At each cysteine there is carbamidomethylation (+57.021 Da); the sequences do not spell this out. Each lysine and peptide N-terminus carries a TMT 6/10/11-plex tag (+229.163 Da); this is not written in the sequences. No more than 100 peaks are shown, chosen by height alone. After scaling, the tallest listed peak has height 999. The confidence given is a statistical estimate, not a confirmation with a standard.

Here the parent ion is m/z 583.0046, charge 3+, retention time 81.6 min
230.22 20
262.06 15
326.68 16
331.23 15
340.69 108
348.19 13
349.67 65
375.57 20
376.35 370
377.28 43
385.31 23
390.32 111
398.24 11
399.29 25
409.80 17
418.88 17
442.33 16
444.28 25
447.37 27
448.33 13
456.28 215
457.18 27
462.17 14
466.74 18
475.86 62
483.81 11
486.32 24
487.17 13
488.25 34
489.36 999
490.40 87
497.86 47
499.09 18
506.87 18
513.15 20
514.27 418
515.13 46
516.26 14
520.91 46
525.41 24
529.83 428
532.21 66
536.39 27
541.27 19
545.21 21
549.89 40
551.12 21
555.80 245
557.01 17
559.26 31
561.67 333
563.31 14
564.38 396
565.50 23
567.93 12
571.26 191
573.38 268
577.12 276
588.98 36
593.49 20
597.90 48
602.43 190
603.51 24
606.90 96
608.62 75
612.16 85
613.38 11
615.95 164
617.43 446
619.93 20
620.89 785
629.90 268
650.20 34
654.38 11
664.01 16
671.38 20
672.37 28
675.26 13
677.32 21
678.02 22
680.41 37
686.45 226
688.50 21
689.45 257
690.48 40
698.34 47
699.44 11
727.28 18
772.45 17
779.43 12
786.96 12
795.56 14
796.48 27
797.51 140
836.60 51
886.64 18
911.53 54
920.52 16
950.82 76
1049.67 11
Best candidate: FHPSVNM(ox)SIIK
Estimated probability: 99%
Formula: C74[13C]8H133N17[15N]2O20S; Calculated monoisotopic mass: 1745.9904 Da; Precursor mass error: +0.9 ppm; Cleavages seen: 8 of 10; Protein match: Glutamate dehydrogenase (PAPYR_6291, A0ABQ8UHX7); Location: 95-105; Order not shown by the fragments: F1-H2, P3-S4
Peaks accounted for:
- 340.69: b4-H2O 2+
- 349.67: b4 2+
- 376.35: y1
- 390.32: b5-H2O 2+
- 399.29: b5 2+
- 456.28: b6 2+
- 475.86: y6 2+
- 486.32: a2
- 489.36: y2
- 490.40: y2 isotope
- 514.27: b2
- 515.13: b2 isotope
- 525.41: y7 2+
- 529.83: b7 2+
- 564.38: b8-H2O 2+
- 573.38: b8 2+
- 577.12: precursor-H2O 3+
- 602.43: y3
- 603.51: y3 isotope
- 617.43: y9 2+
- 620.89: b9-H2O 2+
- 629.90: b9 2+
- 680.41: b4-H2O
- 689.45: y4
- 690.48: y4 isotope
- 698.34: b4
- 699.44: b4 isotope
- 797.51: b5
- 836.60: y5
- 911.53: b6

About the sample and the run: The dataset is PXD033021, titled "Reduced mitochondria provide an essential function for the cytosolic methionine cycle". Sample organism: Paratrimastix pyriformis. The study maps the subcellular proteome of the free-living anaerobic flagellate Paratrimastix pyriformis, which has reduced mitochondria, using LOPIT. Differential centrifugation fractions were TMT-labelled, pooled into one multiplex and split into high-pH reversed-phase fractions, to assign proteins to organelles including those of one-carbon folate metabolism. Conditions of this sample: material: cells; tmt channels: differential centrifugation subcellular fractions (LOPIT). Cleaved with trypsin. Data were collected with CID fragmentation on Orbitrap Fusion. MS2 resolution: low (0.5 m/z tolerance).